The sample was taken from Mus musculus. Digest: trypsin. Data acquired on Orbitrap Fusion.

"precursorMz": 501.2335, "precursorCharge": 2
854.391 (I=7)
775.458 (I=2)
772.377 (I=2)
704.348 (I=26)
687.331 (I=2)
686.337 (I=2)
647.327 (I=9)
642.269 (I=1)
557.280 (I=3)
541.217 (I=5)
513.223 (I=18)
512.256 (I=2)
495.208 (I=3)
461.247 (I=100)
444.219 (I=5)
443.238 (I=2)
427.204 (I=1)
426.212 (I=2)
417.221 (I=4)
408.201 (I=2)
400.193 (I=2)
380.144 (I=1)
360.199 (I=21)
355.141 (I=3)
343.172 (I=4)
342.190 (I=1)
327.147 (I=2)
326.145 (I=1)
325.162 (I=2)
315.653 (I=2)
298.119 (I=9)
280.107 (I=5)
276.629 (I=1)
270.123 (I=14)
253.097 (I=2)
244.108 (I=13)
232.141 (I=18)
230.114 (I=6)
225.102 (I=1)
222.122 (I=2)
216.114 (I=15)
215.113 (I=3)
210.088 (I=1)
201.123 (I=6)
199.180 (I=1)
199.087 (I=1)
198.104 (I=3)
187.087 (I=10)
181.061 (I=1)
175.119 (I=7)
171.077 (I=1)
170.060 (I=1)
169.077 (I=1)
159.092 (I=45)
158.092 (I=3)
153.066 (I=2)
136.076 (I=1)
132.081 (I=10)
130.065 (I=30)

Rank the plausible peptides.
(pyro)-QWGWTQGR
P(correct): 99%

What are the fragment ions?
461.247 = y4; 159.092 = immonium W; 704.348 = y6; 360.199 = y3; 232.141 = y2; 513.223 = a4; 216.114 = internal WG-28; 270.123 = a2; 244.108 = internal WG; 298.119 = b2; 647.327 = y5; 175.119 = y1; 230.114 = internal TQ; 541.217 = b4; 444.219 = y4-17; 280.107 = b2-18; 343.172 = y3-17; 215.113 = y2-17; 158.092 = y1-17; 355.141 = b3; 686.337 = y6-18; 315.653 = y5-17^2; 443.238 = y4-18; 222.122 = y4-18^2; 327.147 = a3; 342.190 = y3-18; 642.269 = b5

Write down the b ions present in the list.
b2, b3, b4 and b5.

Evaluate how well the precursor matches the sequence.
+0.9 ppm, based on a calculated m/z of 501.2330.

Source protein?
Large ribosomal subunit protein uL22 (Rpl17, Q9CPR4), residues 75 to 82.

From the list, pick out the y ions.
y1, y2, y3, y4, y5 and y6.